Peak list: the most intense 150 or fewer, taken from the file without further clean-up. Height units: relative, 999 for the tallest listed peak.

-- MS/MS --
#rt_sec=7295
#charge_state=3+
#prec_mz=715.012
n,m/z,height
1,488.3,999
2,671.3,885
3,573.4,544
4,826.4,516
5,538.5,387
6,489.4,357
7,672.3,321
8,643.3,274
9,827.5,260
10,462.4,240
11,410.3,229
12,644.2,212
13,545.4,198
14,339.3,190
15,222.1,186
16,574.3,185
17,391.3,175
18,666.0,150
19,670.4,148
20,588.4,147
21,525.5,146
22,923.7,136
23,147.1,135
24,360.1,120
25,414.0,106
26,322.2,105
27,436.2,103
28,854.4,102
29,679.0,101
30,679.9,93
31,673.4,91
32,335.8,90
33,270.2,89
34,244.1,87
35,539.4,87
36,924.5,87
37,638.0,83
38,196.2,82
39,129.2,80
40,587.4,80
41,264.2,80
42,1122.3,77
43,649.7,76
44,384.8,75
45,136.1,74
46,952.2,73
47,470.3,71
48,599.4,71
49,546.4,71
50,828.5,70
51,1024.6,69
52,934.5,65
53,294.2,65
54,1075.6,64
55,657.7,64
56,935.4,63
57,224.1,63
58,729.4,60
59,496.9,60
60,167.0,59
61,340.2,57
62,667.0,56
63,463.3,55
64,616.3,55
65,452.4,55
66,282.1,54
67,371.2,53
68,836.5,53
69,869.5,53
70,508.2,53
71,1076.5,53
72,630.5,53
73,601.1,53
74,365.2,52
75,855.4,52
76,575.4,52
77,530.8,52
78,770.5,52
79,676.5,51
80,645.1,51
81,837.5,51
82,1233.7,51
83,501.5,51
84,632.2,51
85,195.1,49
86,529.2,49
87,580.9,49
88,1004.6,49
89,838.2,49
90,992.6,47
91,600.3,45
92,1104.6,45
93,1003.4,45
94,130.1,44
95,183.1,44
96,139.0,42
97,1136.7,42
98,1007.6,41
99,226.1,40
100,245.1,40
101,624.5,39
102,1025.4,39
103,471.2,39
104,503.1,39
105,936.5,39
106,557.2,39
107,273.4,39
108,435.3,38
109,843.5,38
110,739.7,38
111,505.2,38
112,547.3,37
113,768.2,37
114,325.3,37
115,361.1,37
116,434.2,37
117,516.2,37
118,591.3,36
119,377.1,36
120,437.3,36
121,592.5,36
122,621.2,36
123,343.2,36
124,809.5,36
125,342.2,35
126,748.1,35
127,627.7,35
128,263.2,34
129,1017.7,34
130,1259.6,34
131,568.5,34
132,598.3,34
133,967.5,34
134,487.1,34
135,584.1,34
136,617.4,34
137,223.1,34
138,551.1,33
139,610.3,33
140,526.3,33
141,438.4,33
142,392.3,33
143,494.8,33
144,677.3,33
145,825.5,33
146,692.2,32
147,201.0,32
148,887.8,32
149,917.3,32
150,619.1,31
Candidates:
#1 RLS[Phospho]AYPPSTS[Phospho]PPLQPPFK | 0.80
#2 RLS[Phospho]AYPPS[Phospho]TSPPLQPPFK | 0.10
#3 RLS[Phospho]AYPPST[Phospho]SPPLQPPFK | 0.05
Source protein: Dual specificity protein kinase YAK1 (YAK1, P14680)
Residues: 238-255
Organism: Saccharomyces cerevisiae
Neutral mass: 2142.014 Da
Assigned peaks (best match):
y1	147.1
y2	294.2
y3	391.3
y3(2+)	196.2
y4	488.3
y5	616.3
y6	729.4
y7	826.4
y7(2+)	414.0
y8	923.7
y8(2+)	462.4
b2	270.2
b4	508.2
b5	671.3
b6	768.2
y9-H3PO4	992.6
y10-H2O(2+)	587.4
b3-H3PO4	339.3
b4-H3PO4	410.3
b5-H3PO4	573.4
b6-H3PO4	670.4
b6-H3PO4(2+)	335.8
b11-H3PO4(2+)	610.3
a5	643.3
b8-H3PO4 or y15(2+)	854.4
immonium Y	136.1
y3 iso1	392.3
y4 iso1	489.4
b5-H3PO4 iso1	574.3
b5 iso1	672.3
y7 iso1	827.5
y8 iso1	924.5

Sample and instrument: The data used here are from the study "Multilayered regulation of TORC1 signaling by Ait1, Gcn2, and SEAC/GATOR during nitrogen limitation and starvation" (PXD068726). Sample from Saccharomyces cerevisiae. Enzymatic digestion was performed using trypsin. Data acquired on Orbitrap Fusion Lumos. The fragment scans are low resolution (about ±0.5 m/z).